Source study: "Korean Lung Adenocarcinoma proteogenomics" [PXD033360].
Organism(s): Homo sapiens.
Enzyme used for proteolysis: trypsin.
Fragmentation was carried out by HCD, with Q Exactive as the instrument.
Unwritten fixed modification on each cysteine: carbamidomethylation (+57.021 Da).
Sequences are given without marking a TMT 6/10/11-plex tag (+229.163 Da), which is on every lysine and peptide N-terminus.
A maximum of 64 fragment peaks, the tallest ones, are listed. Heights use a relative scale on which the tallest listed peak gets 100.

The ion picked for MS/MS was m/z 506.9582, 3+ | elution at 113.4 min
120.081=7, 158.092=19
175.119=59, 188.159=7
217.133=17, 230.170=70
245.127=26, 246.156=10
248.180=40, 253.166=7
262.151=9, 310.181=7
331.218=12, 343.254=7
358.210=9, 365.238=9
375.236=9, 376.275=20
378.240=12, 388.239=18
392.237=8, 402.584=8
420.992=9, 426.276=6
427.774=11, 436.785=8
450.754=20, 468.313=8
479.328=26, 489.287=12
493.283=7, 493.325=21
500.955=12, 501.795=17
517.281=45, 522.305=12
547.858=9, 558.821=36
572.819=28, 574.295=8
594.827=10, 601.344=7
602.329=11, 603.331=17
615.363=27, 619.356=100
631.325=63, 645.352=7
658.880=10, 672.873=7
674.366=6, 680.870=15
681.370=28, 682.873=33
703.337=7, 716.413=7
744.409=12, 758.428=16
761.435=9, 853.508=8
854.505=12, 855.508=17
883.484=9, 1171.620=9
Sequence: TGENIRPFISR, 99%
Modified residues: only the fixed ones | Formula: C64[13C]4H112N19[15N]O19 | Explained intensity: 59% | Bonds covered: 10 of 10 | Source protein: Collagen alpha-1(IV) chain (COL4A1, P02462) | Protein positions: 1537-1547 | Taxon: Homo sapiens | Measured neutral mass: 1517.853 Da | Specificity: one end was not made by the enzyme | Order not fixed by the main ion series: none
Explained peaks:
mz,ion
120.081,imm. F
158.092,y1-NH3
175.119,y1
230.170,tag ion
245.127,y2-NH3
262.151,y2
310.181,y5^2+
331.218,b1
358.210,y3-NH3
375.236,y3
388.239,b2
450.754,b6^2+
489.287,a3
493.283,y8-NH3^2+
500.955,p-H2O^3+
501.795,y8^2+
517.281,b3
522.305,y4
572.819,b8^2+
594.827,y10^2+
601.344,y5-H2O
602.329,y5-NH3
603.331,a4
619.356,y5
631.325,b4
672.873,b10^2+
716.413,a5
744.409,b5
758.428,y6-NH3
883.484,b6-NH3
1171.620,y10-NH3